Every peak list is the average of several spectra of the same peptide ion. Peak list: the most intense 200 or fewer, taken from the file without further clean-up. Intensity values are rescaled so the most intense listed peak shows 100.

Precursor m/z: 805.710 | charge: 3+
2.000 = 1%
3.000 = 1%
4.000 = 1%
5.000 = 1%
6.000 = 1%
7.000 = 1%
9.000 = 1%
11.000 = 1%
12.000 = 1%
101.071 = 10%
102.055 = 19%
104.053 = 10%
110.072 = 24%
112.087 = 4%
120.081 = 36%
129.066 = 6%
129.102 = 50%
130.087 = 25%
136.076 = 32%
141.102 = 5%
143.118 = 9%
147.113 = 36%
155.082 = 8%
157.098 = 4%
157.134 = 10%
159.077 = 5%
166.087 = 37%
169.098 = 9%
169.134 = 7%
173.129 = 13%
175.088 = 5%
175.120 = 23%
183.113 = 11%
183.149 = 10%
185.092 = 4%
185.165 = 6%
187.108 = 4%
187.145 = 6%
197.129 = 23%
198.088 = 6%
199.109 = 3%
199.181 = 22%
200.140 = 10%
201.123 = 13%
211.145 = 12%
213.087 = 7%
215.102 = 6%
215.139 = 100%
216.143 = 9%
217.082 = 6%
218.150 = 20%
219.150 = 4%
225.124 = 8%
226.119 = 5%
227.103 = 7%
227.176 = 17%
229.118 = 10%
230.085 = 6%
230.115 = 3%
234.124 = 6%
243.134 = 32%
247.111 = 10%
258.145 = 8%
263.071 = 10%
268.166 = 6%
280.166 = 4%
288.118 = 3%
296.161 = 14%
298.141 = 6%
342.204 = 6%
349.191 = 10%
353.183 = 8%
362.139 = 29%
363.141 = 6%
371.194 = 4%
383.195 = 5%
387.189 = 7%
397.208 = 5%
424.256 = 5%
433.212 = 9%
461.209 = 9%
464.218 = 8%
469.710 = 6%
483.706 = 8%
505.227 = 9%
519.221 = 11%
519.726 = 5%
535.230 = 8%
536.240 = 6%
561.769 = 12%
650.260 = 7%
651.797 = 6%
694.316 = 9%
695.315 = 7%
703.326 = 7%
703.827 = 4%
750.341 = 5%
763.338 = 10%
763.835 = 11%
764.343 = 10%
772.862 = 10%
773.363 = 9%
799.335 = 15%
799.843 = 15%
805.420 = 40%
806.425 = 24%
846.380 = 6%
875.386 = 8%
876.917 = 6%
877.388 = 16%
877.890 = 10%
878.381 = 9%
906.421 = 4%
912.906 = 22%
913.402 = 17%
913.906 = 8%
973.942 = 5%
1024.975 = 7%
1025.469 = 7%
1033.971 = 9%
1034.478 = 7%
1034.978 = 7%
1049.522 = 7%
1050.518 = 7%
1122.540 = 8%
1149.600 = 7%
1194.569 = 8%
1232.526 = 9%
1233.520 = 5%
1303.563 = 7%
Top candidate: ELAGVAGC[Carbamidomethyl]AVAIAPPEMYIDMAK with a potassium ion in place of a proton (+37.956 Da) (unlocalised)
Confidence: 90%
Protein match: Triosephosphate isomerase (tpiA, P0A858)
Position in protein: 29-51
Labelled peaks:
y1 147.113
y2 218.150
y3 349.191
y4 464.218
y10 1232.526
y11 1303.563
b2 243.134
b4 371.194
y1-18 129.102
y1-17 130.087
y2-18 200.140
y2-17 201.123
b2-18 225.124
b3-18 296.161
b4-18 353.183
a1 102.055
a2 215.139
imm. M 104.053
imm. Y 136.076
a2 iso1 216.143
y2 iso1 219.150
y10 iso1 1233.520

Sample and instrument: Species: Escherichia coli. MS2 fragmentation method: HCD.